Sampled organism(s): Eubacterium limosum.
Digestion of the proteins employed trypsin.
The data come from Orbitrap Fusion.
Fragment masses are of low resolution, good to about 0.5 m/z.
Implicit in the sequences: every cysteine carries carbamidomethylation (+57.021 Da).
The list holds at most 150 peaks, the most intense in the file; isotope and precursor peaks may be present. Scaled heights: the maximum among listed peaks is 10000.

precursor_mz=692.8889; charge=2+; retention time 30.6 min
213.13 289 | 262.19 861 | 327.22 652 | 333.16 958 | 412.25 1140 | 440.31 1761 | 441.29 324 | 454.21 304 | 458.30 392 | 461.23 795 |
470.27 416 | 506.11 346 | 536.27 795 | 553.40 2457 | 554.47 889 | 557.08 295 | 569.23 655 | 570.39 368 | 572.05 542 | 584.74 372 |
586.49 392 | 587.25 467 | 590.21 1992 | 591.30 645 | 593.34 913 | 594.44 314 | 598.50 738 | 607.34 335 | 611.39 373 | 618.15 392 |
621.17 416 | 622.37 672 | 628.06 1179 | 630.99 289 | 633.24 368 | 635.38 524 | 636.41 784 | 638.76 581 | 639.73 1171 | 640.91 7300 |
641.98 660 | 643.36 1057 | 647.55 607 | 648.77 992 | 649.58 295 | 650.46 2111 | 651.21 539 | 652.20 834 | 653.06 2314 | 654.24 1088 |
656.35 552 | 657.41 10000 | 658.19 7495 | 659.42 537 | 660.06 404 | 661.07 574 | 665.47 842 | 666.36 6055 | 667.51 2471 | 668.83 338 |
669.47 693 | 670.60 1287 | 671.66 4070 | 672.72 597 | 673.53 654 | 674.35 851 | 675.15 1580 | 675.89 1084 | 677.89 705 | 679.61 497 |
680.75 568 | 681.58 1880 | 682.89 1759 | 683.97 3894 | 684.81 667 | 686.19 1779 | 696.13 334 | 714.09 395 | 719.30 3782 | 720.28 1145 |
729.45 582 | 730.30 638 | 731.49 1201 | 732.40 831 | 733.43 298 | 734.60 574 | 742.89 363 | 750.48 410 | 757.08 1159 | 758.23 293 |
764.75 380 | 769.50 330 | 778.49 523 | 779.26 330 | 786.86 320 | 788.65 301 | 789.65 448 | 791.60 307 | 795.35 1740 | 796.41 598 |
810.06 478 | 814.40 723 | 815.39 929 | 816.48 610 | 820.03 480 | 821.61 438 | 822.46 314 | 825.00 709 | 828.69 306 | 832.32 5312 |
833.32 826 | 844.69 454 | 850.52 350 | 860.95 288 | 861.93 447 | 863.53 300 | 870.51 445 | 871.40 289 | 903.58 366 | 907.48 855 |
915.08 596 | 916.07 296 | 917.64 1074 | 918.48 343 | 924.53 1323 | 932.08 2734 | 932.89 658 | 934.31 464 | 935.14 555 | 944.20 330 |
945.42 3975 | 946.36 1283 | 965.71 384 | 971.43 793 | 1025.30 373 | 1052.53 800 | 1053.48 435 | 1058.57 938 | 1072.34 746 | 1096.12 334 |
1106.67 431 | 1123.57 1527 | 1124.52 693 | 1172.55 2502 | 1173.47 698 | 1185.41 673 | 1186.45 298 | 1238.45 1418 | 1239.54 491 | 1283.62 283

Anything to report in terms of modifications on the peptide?
Nope.

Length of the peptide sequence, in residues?
Length: 12 residues.

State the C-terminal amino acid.
Lysine, K.

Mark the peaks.
666.36 [b6], 832.32 [y7], 945.42 [y8], 683.97 [p-H2O++], 719.30 [y6], 1172.55 [y10], 667.51 [b6 M+1], 553.40 [b5], 590.21 [y5], 440.31 [b4], 795.35 [b7], 1123.57 [b10], 924.53 [b8], 946.36 [y8 M+1], 720.28 [y6 M+1], 412.25 [a4], 333.16 [y3], 1058.57 [y9], 554.47 [b5 M+1], 262.19 [y2], 907.48 [b8-NH3], 833.32 [y7 M+1], 1052.53 [b9], 461.23 [y4], 536.27 [b5-NH3], 1173.47 [y10 M+1], 1124.52 [b10 M+1], 327.22 [b3], 591.30 [y5 M+1], 796.41 [b7 M+1], 778.49 [b7-NH3], 1053.48 [b9 M+1], 441.29 [b4 M+1], 213.13 [b2]

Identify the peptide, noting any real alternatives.
IVNILLEEQADK
Posterior probability: 0.99
Other candidates: none in contention

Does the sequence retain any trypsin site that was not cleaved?
No missed sites.

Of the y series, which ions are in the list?
y2, y3, y4, y5, y6, y7, y8, y9 and y10.

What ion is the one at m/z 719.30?
Ion: y6. m/z: 719.30. Corresponds to the last 6 residues (EEQADK), charge 1+.

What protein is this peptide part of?
Histidine--tRNA ligase (hisS, A0ABT5USL3), residues 332 to 343 (shared; other genes: 1).